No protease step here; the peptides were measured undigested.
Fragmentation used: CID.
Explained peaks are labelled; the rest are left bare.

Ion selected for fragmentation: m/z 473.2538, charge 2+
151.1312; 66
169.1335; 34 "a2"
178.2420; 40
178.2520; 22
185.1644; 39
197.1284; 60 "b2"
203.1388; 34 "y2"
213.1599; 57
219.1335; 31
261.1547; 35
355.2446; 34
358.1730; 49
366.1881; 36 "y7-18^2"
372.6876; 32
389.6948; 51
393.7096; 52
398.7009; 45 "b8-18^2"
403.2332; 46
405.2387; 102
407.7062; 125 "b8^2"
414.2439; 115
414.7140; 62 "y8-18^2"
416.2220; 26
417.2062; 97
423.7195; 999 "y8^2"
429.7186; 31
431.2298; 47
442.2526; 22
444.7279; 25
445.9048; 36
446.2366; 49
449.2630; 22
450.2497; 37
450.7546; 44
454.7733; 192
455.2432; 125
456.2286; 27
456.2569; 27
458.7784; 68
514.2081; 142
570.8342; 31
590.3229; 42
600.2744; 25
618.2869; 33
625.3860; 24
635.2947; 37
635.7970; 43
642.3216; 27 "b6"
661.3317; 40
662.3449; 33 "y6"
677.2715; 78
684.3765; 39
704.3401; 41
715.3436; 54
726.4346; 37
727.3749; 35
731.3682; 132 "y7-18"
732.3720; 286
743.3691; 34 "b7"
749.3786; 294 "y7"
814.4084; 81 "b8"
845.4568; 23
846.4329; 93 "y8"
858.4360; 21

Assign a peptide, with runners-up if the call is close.
* VPSSRDTAL	high

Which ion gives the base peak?
Peak at m/z 423.7195, assigned y8^2: the last 8 residues (PSSRDTAL), charge 2+.

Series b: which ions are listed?
b2, b6, b7 and b8.

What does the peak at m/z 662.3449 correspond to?
m/z 662.3449 is assigned as y6, that is, the last 6 residues (SRDTAL), charge 1+.